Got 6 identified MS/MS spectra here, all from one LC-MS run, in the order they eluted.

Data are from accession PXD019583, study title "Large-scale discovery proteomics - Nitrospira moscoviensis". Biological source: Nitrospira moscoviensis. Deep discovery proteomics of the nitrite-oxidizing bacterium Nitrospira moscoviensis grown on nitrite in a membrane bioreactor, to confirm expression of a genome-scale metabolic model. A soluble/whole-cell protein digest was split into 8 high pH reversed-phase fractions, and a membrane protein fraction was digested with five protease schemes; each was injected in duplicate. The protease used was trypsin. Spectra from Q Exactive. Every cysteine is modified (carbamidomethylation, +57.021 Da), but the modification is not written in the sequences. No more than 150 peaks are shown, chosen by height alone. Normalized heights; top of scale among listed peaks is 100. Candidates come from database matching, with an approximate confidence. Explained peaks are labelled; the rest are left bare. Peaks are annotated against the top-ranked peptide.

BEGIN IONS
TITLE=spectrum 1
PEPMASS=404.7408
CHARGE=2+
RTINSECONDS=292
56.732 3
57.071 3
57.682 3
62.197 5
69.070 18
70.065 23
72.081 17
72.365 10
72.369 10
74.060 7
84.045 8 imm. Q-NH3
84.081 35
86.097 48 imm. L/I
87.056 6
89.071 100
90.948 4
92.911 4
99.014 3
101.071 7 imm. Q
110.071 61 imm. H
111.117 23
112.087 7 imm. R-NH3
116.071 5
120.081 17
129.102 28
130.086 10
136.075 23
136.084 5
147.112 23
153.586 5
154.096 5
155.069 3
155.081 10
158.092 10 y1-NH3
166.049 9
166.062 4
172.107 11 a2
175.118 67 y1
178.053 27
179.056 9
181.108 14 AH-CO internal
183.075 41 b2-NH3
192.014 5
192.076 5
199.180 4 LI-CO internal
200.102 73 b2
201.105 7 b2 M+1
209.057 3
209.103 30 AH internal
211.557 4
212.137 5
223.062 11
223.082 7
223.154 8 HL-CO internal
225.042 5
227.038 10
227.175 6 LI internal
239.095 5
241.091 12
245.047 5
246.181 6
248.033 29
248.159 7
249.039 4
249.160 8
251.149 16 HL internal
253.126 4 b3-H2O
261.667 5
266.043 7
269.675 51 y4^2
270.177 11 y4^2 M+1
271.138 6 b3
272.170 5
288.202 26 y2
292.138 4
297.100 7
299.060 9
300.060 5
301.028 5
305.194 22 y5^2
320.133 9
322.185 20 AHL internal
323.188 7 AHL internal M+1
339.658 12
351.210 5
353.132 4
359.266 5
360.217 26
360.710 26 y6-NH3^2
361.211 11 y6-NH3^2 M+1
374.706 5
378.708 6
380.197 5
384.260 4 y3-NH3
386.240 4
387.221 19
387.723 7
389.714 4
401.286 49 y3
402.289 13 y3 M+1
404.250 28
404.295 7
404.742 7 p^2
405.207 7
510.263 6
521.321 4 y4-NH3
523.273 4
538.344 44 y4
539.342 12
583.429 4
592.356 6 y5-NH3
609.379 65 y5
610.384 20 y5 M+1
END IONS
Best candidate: AQAHLIR, 0.98
From protein: Putative 23S rRNA methyltransferase RlmB (NITMOv2_3165, A0A0K2GFD9) | Organism: Nitrospira moscoviensis

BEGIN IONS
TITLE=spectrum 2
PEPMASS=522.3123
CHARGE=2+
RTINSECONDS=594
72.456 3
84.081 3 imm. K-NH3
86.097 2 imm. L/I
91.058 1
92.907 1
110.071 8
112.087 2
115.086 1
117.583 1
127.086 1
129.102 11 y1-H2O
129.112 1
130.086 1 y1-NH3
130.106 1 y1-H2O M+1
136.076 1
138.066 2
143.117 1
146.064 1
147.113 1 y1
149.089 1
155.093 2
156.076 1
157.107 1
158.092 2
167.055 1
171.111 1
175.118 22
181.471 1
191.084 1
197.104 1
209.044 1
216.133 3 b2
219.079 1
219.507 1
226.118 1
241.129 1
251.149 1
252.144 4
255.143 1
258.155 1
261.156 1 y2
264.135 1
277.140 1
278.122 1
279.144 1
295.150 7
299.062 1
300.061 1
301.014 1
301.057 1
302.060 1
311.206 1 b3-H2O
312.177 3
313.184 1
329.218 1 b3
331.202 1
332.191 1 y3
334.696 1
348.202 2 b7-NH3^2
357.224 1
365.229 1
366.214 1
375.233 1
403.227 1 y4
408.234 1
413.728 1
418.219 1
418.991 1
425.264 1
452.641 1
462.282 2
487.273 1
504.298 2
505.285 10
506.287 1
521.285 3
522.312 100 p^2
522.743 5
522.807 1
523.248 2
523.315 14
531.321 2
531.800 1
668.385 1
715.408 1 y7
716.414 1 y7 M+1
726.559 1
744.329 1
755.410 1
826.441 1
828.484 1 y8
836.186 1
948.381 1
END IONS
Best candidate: SKLAIQAANK, 0.90
From protein: Lipoprotein (NITMOv2_1951, A0A0K2GBP1) | Organism: Nitrospira moscoviensis

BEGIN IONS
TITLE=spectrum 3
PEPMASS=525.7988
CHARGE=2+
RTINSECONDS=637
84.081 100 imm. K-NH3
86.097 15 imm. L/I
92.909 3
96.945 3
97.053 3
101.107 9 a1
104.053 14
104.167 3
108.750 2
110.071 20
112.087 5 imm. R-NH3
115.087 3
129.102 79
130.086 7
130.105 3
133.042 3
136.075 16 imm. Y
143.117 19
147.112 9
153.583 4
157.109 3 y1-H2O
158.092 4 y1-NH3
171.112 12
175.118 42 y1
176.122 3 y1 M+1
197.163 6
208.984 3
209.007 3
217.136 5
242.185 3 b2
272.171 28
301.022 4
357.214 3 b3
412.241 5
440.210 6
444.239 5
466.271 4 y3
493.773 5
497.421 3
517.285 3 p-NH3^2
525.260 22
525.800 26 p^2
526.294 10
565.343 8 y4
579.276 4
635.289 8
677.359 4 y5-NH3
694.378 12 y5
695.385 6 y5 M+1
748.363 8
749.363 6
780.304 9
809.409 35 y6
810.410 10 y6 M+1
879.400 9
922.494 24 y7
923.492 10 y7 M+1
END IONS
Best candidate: KLDEVYKR, 0.99
From protein: Putative restriction endonuclease domain-containing protein (NITMOv2_3269, A0A0K2GFC9) | Organism: Nitrospira moscoviensis

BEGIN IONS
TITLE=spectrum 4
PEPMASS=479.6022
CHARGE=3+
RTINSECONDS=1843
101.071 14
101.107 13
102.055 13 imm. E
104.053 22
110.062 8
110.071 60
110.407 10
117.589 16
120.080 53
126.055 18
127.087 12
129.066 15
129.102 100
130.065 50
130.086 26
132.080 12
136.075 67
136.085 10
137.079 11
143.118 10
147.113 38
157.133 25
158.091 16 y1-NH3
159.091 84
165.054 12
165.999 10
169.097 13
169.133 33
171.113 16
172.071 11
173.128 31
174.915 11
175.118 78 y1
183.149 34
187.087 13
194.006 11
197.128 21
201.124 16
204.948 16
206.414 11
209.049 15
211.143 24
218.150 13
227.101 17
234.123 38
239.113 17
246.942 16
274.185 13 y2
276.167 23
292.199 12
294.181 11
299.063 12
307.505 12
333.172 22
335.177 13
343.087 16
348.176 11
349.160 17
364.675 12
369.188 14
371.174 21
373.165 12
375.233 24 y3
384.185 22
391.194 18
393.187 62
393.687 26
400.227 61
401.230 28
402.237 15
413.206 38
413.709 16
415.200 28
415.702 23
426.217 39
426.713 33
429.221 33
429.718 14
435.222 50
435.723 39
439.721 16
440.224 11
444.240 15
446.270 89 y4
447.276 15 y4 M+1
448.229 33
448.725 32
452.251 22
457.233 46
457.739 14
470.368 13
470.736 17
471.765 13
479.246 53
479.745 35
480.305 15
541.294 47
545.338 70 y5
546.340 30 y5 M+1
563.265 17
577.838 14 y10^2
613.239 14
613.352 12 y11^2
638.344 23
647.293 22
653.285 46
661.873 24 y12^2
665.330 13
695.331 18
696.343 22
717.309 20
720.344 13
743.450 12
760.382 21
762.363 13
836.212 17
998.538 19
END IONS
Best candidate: NPARPNELVATVR, 0.90
From protein: Bifunctional protein PutA (putA, A0A0K2GCA8) | Organism: Nitrospira moscoviensis

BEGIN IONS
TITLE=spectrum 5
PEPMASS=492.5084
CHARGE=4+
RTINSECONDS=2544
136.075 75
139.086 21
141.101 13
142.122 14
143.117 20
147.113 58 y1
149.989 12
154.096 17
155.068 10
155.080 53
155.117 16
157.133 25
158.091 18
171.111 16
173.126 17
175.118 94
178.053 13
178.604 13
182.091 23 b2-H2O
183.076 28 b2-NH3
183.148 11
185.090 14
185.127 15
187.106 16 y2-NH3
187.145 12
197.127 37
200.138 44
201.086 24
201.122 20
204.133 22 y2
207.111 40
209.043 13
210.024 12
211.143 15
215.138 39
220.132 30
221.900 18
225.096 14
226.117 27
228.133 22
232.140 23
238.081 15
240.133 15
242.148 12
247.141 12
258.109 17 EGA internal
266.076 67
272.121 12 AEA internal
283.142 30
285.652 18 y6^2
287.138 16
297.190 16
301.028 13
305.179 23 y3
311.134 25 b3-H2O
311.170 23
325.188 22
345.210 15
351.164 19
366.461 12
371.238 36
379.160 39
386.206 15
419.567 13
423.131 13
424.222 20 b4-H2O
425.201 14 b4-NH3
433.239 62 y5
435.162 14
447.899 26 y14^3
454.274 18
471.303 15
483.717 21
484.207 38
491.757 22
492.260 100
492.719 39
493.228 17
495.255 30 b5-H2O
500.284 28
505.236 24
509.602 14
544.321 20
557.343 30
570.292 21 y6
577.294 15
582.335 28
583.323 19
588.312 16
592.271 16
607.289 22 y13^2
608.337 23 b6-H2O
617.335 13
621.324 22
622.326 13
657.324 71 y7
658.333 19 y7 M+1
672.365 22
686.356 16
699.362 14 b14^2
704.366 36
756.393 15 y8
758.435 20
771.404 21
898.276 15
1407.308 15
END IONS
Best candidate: QAEIALKEGAEAVSHGATGK, 0.90
From protein: Argininosuccinate synthase (argG, A0A0K2G8A9) | Organism: Nitrospira moscoviensis

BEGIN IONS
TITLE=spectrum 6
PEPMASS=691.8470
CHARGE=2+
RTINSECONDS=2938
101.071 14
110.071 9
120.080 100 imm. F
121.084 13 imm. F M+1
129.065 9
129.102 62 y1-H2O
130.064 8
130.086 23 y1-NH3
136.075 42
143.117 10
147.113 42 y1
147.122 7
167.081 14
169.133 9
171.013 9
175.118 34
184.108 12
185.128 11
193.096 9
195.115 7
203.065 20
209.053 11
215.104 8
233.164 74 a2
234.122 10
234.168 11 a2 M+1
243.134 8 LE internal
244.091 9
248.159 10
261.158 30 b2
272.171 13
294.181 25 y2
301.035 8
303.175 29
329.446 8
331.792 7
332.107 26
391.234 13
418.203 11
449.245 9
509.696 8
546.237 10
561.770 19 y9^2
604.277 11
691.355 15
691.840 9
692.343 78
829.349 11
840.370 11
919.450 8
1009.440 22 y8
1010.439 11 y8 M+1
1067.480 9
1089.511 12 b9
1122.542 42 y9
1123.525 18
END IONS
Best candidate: FILEDREGEFK, 0.90
From protein: Uncharacterized protein (NITMOv2_3627, A0A0K2GGQ6) | Organism: Nitrospira moscoviensis